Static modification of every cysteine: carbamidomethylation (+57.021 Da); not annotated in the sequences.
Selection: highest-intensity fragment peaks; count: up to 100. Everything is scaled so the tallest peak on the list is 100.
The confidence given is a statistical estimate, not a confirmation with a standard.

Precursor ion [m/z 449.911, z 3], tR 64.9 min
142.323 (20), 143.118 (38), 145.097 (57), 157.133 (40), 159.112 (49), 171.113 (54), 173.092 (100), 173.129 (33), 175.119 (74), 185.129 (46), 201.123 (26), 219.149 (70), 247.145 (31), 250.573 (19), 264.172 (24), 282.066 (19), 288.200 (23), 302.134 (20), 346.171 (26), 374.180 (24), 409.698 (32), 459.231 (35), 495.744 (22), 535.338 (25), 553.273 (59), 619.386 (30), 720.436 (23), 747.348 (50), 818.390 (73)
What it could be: {"VFLAVAGHGSFSR": 0.99}
Modifications: none | Calculated monoisotopic mass: 1346.7095 Da | Cleavages seen: 6 of 12 | Protein: DNA-binding transcriptional regulator (LysR-family) (Rmet_0528, Q1LR12) | Location: 10-22 | Species: Cupriavidus metallidurans
Ion assignments: 175.12 = y1 | 553.27 = y5 | 747.35 = y7 | 374.18 = y7^2 | 818.39 = y8 | 409.70 = y8^2 | 459.23 = y9^2 | 247.15 = b2 | 219.15 = a2

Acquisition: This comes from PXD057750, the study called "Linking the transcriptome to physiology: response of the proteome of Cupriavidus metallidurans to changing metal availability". The sample was sourced from Cupriavidus metallidurans CH34. Sample conditions: medium: Tris-buffered mineral salt medium with sodium gluconate. For digestion, trypsin was used. Fragmentation: HCD; instrument: Orbitrap Exploris 480.